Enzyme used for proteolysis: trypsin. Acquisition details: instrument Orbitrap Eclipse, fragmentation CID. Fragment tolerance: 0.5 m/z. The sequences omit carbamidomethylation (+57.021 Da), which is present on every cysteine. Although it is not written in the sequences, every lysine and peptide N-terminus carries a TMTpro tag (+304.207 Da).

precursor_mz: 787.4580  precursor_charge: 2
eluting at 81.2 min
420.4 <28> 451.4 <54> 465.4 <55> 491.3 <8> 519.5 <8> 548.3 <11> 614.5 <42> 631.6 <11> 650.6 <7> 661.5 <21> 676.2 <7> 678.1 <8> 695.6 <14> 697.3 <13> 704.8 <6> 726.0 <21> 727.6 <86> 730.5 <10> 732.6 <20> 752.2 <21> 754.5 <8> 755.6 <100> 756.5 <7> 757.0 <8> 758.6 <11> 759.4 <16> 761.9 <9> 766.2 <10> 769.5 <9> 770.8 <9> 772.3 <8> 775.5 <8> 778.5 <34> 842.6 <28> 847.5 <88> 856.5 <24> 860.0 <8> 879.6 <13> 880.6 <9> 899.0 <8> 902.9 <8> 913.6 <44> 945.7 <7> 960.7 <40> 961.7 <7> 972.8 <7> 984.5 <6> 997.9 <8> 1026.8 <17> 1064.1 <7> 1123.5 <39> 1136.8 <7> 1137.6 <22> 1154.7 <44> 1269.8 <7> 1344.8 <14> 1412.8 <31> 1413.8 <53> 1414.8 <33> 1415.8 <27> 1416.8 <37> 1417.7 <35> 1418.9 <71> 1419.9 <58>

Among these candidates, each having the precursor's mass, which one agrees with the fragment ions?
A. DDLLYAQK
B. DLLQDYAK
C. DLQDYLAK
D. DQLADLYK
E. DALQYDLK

D fits best. The b and y ions that match come to 5 for A, 4 for B, 6 for C, 14 for D and 7 for E.

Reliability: confident, 99%
Ions assigned: 847.5 b5, 727.6 y3, 451.4 y1, 913.6 y5, 1154.7 y7, 614.5 y2, 960.7 b6, 778.5 precursor-H2O++, 842.6 y4, 420.4 b1, 661.5 b3, 732.6 b4, 1026.8 y6, 1136.8 y7-H2O, 961.7 b6 iso1